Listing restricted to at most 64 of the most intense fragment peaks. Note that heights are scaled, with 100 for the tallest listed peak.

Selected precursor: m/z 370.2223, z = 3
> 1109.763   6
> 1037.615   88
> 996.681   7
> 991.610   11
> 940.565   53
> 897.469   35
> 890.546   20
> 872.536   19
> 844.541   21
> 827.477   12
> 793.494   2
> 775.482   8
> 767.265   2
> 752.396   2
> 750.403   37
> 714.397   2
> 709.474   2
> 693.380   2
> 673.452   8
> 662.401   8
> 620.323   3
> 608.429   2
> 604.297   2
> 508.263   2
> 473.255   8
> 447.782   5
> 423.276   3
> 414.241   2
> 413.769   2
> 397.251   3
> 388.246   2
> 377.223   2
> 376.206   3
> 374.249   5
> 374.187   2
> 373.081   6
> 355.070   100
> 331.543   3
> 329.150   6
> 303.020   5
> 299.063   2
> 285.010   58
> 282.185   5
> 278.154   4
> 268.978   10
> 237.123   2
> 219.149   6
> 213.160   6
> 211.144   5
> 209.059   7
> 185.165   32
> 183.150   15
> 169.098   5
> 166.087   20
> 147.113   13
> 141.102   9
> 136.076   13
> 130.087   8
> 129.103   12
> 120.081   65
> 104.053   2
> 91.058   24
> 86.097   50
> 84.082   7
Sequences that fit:
#1 APLLRKTYF (prob. 0.99)
Mods: none | Molecular formula: C54H85N13O12 | Calculated mass: 1107.6441 Da | Error: +0.9 ppm | Bond coverage: 6 of 8 | Protein match: Molybdenum cofactor sulfurase (MOCOS, Q96EN8) | Location: 282-290 | Residues whose order the peaks leave open: R5-T7
Labelled peaks:
- 1037.62: y8
- 120.08: imm. F
- 940.57: y7
- 86.10: imm. L/I
- 166.09: y1
- 136.08: imm. Y
- 827.48: y6
- 141.10: a2
- 84.08: imm. K-NH3
- 329.15: y2
- 169.10: b2
- 282.19: b3
- 608.43: internal-PLLRK
- 709.47: internal-PLLRKT
- 414.24: y6²⁺
- 714.40: y5

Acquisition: The analysed material came from Homo sapiens. Recorded for this sample: material: lung tumor tissue; clinical group: non-small cell lung carcinoma; extract: MHC class I immunoprecipitation (W6/32), eluted peptides. Digestion: none; peptides measured without protease treatment. Mass spectrometer: orbitrap.